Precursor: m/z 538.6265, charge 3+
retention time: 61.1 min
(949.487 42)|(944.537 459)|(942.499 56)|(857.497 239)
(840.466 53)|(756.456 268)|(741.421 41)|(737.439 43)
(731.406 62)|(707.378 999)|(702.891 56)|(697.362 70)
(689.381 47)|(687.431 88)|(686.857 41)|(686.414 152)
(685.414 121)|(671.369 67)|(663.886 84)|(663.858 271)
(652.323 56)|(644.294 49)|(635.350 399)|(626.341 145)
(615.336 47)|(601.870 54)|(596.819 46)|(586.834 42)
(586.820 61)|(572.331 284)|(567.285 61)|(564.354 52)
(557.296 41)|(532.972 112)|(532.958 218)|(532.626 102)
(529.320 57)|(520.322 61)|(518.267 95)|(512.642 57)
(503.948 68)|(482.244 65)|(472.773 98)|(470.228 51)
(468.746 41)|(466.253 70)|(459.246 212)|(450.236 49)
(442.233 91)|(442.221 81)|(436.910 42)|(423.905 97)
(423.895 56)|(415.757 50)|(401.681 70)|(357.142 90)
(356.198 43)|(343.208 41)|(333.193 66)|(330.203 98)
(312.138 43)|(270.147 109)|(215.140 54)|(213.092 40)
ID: SLSGPDLSTAILHFR
ID confidence: high
Next best: none
Modifications: none
Elemental formula: C72H116N20O22
Calculated monoisotopic mass: 1612.8573 Da
Explained intensity: 63%
Bonds covered: 11 of 14
From protein: Microsomal glutathione S-transferase 1 (MGST1, Q64L89)
Position in protein: 94-108
Neutral mass: 1612.858 Da
Termini: one end was not made by the enzyme
Residues whose order the peaks leave open: S1-L2, H13-R15
Matched peaks: y13^2 at 707.378, y8 at 944.537, y11^2 at 635.350, y4 at 572.331, y12^2 at 663.858, y6 at 756.456, y7 at 857.497, precursor-NH3^3 at 532.958, y3 at 459.246, y11-H2O^2 at 626.341, y5 at 685.414, b3-H2O at 270.147, precursor-H2O^3 at 532.626, y8^2 at 472.773, b5 at 442.233, internal-SGPD at 357.142, y3-NH3 at 442.221, y10^2 at 586.820, y9^2 at 529.320, b7-H2O at 652.323, y7-NH3 at 840.466, y5^2 at 343.208

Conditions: Sample: Bos taurus. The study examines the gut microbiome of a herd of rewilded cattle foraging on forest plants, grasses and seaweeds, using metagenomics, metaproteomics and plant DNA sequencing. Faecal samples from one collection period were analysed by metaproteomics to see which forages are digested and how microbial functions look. Sample details: material: feces; setting: rewilded free-ranging herd, forest and coastal foraging; extract: microbial cell protein, in-gel tryptic digest. Proteins were digested with trypsin. Instrument used: timsTOF Pro.